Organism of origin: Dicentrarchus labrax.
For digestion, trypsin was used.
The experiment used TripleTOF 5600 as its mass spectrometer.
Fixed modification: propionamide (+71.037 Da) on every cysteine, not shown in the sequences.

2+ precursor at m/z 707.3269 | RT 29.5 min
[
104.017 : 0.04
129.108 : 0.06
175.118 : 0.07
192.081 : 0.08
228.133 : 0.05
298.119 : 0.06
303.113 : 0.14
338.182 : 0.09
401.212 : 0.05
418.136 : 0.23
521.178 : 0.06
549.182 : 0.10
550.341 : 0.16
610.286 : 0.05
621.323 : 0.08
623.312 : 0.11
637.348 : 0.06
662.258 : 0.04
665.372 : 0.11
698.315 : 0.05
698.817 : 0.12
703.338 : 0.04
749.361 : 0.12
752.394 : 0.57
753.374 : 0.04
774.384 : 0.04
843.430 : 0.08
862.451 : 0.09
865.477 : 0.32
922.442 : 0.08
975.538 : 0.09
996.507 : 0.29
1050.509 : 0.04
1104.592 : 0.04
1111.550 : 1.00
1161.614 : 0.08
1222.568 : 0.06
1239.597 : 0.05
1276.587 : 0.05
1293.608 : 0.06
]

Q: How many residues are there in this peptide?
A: Residue count: 11.

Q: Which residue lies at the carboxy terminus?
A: R, that is, arginine.

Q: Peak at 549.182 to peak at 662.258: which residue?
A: Between the peaks lies a gap of 113.076, matching leucine or isoleucine (L/I), for which the residue mass is 113.084.

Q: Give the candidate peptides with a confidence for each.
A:
- CQDMLSDVLYR (firm, 99%)

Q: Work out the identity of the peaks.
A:
175.118,y1
338.182,y2
550.341,y4
665.372,y5
752.394,y6
865.477,y7
996.507,y8
1111.550,y9
1239.597,y10
303.113,b2
418.136,b3
549.182,b4
662.258,b5
1222.568,y10-17
698.315,precursor-18^2
698.817,precursor-17^2

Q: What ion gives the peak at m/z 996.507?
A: m/z 996.507 = y8; the last 8 residues (MLSDVLYR), charge 1+.

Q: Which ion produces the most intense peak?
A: Ion: y9. m/z: 1111.550. Corresponds to the last 9 residues (DMLSDVLYR), charge 1+.

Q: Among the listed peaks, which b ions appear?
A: b2, b3, b4 and b5.